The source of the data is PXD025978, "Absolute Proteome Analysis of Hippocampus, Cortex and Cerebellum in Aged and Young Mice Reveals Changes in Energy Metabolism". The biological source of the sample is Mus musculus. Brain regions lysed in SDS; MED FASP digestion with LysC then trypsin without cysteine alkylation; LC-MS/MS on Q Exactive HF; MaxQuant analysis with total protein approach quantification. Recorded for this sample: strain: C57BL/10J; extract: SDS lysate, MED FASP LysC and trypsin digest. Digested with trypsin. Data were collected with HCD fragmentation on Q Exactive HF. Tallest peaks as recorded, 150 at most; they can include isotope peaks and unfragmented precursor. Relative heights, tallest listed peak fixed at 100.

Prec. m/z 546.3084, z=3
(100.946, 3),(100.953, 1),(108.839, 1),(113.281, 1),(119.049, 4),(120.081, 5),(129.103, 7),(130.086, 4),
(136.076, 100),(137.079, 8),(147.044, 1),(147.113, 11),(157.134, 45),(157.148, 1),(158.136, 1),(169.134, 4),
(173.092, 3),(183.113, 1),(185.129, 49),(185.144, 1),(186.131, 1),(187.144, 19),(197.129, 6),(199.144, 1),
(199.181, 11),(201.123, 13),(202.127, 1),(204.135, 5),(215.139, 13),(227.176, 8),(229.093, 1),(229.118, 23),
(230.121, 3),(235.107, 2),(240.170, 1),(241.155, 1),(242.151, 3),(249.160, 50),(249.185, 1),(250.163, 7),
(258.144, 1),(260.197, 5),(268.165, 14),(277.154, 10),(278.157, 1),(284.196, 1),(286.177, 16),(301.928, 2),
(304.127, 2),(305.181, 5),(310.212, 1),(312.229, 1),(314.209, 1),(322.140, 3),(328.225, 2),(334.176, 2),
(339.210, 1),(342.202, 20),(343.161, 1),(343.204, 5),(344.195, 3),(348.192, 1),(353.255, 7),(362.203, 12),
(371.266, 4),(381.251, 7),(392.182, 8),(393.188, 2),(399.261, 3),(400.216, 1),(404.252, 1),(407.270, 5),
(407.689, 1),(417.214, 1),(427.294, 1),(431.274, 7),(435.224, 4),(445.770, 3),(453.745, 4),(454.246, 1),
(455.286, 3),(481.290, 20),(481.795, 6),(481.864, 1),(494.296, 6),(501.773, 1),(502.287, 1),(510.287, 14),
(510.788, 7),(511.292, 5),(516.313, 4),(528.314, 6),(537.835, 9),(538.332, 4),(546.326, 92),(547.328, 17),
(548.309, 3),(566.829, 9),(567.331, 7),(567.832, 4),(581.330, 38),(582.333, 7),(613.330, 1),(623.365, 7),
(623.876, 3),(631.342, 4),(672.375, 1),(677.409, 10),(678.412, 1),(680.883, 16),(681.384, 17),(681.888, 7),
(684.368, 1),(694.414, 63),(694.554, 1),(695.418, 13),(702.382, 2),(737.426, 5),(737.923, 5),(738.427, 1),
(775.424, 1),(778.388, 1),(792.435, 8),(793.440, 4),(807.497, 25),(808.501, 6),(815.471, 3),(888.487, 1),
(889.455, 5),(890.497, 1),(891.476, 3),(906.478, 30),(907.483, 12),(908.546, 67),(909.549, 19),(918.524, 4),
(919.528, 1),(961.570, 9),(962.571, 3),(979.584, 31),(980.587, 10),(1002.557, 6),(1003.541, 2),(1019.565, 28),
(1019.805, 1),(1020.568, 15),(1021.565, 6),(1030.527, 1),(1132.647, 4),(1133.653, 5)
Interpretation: YLDLILNDFVRQK (99%)
Elemental formula: C76H121N19O21; Calculated monoisotopic mass: 1635.8984 Da; Error: +3.0 ppm; Share of listed intensity explained: 37%; Bonds covered: 10 of 12; Protein: Lysine--tRNA ligase (Kars1, Q99MN1); Precursor neutral mass: 1635.903 Da; Order not fixed by the main ion series: F9-V10, R11-Q12
Assignments: imm Y (136.076) | a2 (249.160) | y7 (906.478) | y8 (1019.565) | int(LDL) (342.202) | y11^2+ M+1 (681.384) | y11^2+ (680.883) | y8 M+1 (1020.568) | y8^2+ (510.287) | y7 M+1 (907.483) | y1 (147.113) | y5 (677.409) | b2 (277.154) | y9^2+ (566.829) | y6 (792.435) | imm Y M+1 (137.079) | b3 (392.182) | y8^2+ M+1 (510.788) | a2 M+1 (250.163) | y1-18 (129.103) | y9^2+ M+1 (567.331) | y11^2+ M+2 (681.888) | y10^2+ (623.365) | y3 (431.274) | y8 M+2 (1021.565) | y7-17 (889.455) | y12^2+ M+1 (737.923) | y12^2+ (737.426) | imm F (120.081) | int(LDL) M+1 (343.204) | y9 M+1 (1133.653) | y8^2+ M+2 (511.292) | y9 (1132.647) | y7^2+ (453.745) | y1-17 (130.086) | y6 M+1 (793.440) | y9^2+ M+2 (567.832) | int(LDLI) (455.286) | b3 M+1 (393.188) | y5 M+1 (678.412) | y12^2+ M+2 (738.427) | y7^2+ M+1 (454.246) | y5^2+ (339.210) | y11-17^2+ (672.375) | int(LND) (343.161) | b2 M+1 (278.157) | y8-17^2+ (501.773) | y2-17 (258.144)
Apparently also in the isolation window: IATLISSFLK/2 at m/z 546.84, with b2 (185.129) | y2 (260.197) | b3 (286.177) | b4 (399.261) | y4 (494.296) | y5 (581.330) | y6 (694.414) | y7 (807.497) | y8 (908.546) | y9 (979.584)